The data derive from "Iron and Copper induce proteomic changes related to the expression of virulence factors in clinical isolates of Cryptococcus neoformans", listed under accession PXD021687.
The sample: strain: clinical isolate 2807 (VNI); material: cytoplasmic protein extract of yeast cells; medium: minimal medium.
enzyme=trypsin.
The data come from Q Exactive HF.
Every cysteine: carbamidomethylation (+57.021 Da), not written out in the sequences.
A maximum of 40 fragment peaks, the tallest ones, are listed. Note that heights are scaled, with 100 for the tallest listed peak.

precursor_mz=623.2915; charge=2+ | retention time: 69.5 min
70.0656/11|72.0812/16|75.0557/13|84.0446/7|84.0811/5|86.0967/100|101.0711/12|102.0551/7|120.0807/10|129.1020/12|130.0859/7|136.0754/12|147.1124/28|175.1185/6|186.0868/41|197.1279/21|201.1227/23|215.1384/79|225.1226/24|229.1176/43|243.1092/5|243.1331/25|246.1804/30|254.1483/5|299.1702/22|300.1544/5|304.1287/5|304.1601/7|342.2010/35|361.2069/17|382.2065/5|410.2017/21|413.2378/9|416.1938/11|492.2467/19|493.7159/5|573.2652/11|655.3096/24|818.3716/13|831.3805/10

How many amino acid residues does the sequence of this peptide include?
It has 10 residues.

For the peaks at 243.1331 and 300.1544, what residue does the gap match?
They sit 57.0213 apart, and that matches glycine (G) (residue mass 57.0215).

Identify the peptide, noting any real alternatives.
ELGQYYMDVK (confidence 0.90)

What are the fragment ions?
V immonium 72.0812 | E-H2O immonium 84.0446 | K-NH3 immonium 84.0811 | L/I immonium 86.0967 | Q immonium 101.0711 | a1 102.0551 | y1-H2O 129.1020 | y1-NH3 130.0859 | Y immonium 136.0754 | y1 147.1124 | internal GQ 186.0868 | a2 215.1384 | b2-H2O 225.1226 | b2 243.1331 | y2 246.1804 | internal LGQ 299.1702 | b3 300.1544 | y3 361.2069 | b4-H2O 410.2017 | y4 492.2467 | y8-NH3²⁺ 493.7159 | b5-H2O 573.2652 | y5 655.3096 | y6 818.3716

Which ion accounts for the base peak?
m/z 86.0967 is identified as L/I immonium, representing the immonium ion of leucine or isoleucine.

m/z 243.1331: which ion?
Ion: b2. m/z: 243.1331. Corresponds to the first 2 residues (EL), charge 1+.